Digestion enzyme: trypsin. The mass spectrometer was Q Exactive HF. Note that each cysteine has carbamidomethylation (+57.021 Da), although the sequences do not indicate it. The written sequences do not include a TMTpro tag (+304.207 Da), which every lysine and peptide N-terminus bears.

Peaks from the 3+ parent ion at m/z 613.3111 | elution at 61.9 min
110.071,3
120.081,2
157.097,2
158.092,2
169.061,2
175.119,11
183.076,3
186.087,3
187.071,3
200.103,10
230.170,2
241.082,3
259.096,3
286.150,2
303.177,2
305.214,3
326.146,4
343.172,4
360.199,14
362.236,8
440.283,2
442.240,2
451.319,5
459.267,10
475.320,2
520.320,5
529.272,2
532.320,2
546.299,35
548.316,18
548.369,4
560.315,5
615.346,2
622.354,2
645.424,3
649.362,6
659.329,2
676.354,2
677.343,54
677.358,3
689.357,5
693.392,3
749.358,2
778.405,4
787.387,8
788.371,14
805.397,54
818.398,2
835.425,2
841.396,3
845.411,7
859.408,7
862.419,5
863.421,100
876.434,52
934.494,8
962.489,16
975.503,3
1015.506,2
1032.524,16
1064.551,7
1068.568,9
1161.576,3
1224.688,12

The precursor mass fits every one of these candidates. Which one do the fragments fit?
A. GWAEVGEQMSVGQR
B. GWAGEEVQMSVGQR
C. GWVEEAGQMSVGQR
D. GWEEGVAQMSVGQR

Option D: GWEEGVAQMSVGQR. Matched b and y ions per candidate: 10 for A, 10 for B, 11 for C and 16 for D.

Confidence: 99%
Annotated peaks:
ion	m/z
int(GV)	157.10
y1-17	158.09
int(EG-18)	169.06
y1	175.12
int(GQ)	186.09
int(EG)	187.07
int(AQ)	200.10
y2-17	286.15
y2	303.18
tag ion	305.21
y3-17	343.17
y3	360.20
b1	362.24
y4-17	442.24
y4	459.27
a2	520.32
y5-17	529.27
y5	546.30
b2	548.32
a3	649.36
y6-18	659.33
y6	677.34
b3	677.36
y7-18	787.39
y7-17	788.37
y7	805.40
a5	835.43
b5-18	845.41
y8-17	859.41
b5	863.42
y8	876.43
a6	934.49
b6	962.49
y9	975.50
y10	1032.52
b8	1161.58